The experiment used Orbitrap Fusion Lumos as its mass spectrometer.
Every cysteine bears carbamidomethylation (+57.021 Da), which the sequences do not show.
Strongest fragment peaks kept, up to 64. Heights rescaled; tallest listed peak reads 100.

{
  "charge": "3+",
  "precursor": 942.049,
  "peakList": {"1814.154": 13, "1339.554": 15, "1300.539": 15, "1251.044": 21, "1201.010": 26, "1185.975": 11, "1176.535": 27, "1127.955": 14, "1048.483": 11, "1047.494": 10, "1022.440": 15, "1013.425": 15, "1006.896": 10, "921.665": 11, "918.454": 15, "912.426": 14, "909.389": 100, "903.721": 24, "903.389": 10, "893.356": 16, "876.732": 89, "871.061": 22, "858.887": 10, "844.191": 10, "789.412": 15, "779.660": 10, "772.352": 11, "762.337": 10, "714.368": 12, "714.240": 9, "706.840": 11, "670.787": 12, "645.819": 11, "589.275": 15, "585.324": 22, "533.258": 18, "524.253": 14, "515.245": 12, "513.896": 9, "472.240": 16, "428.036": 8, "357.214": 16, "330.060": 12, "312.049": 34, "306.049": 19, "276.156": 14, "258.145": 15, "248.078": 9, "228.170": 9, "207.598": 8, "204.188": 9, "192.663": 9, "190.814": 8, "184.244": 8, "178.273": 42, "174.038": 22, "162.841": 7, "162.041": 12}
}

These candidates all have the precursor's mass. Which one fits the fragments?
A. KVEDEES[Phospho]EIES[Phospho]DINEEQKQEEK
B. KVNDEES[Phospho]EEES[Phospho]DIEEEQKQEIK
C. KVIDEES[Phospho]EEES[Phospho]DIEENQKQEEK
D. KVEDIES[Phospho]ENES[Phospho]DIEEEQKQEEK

Answer: D
Ion matches (b and y): 10 for A, 2 for B, 7 for C and 12 for D.

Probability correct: 99%
Matched peaks:
- b2, 228.17
- y2-H2O, 258.15
- y2, 276.16
- b3, 357.21
- b4, 472.24
- y4-H2O, 515.25
- y8++, 524.25
- y4, 533.26
- b5, 585.32
- b6, 714.37
- y6, 789.41
- y14-H3PO4++, 858.89
- parent-H3PO4+++, 909.39
- b8-H3PO4, 912.43
- y7, 918.45
- y16-H3PO4++, 1006.90
- y8, 1047.49
- y8 M+1, 1048.48
- y9, 1176.54